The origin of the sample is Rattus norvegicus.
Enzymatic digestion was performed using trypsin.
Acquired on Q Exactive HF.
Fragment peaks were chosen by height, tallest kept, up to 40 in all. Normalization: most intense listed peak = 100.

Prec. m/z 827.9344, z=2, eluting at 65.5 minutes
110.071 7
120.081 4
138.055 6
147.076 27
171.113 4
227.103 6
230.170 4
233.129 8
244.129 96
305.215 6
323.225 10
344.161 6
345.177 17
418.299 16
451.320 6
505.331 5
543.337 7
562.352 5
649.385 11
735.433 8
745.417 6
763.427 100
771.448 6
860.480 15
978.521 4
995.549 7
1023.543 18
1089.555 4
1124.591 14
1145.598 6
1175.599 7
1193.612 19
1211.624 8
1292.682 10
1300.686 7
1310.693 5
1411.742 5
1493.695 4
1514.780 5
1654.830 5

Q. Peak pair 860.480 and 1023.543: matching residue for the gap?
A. Delta = 163.063; match: tyrosine (Y) (residue mass 163.063).

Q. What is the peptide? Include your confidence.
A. (+304.21)-LSGSNPYTSVTPQ (prob. 99%)

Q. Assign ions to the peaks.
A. 147.076 (y1), 227.103 (y2-NH3), 244.129 (y2), 305.215 (intact tag), 345.177 (y3), 418.299 (b1), 505.331 (b2), 562.352 (b3), 649.385 (b4), 735.433 (a5), 745.417 (b5-H2O), 763.427 (b5), 860.480 (b6), 995.549 (a7), 1023.543 (b7), 1124.591 (b8), 1193.612 (b9-H2O), 1211.624 (b9), 1292.682 (b10-H2O), 1310.693 (b10), 1411.742 (b11)

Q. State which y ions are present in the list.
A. y1, y2 and y3.